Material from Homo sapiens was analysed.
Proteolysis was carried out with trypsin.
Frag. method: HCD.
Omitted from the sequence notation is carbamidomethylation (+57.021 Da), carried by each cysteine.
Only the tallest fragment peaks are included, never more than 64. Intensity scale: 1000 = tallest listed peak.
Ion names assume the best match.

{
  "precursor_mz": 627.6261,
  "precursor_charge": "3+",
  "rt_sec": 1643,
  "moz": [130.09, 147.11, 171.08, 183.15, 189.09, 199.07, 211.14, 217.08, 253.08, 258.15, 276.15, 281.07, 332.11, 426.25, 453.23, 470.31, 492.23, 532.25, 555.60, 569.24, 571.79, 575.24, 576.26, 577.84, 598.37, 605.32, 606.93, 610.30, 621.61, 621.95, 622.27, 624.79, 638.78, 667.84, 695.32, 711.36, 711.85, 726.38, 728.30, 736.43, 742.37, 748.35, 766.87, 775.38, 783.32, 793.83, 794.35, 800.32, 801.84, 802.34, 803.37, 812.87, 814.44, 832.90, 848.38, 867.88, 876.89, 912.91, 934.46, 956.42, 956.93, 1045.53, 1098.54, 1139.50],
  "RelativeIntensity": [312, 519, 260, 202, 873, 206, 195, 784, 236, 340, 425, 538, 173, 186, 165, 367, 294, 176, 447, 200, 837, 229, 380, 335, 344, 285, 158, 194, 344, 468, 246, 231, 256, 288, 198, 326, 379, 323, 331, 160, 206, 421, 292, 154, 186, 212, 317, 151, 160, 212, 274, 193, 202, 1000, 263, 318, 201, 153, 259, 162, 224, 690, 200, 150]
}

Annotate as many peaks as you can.
y1 +K	147.11
y2 +E	276.15
y4 +SE	492.23
y5 +L	605.32
y6 +H	742.37
y9 +VQE	1098.54
y11²⁺ +HV	667.84
y12²⁺ +S	711.36
y13²⁺ +Q	775.38
y14²⁺ +D	832.90
y14³⁺	555.60
b2 +SE	217.08
b3 +D	332.11
b7	783.32
b10 +VQE	1139.50
b11²⁺ +H	638.78
b12²⁺ +L	695.32
b14²⁺ +SE	803.37
b15²⁺ +E	867.88
y1-NH3	130.09
y2-H2O	258.15
y13-NH3²⁺	766.87
b2-H2O	199.07
b14-H2O²⁺	794.35
a2	189.09
parent-H2O³⁺	621.61
parent-NH3³⁺	621.95
y12²⁺+i	711.85

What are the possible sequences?
SEDQSHVVQEHLSEEK
How sure: high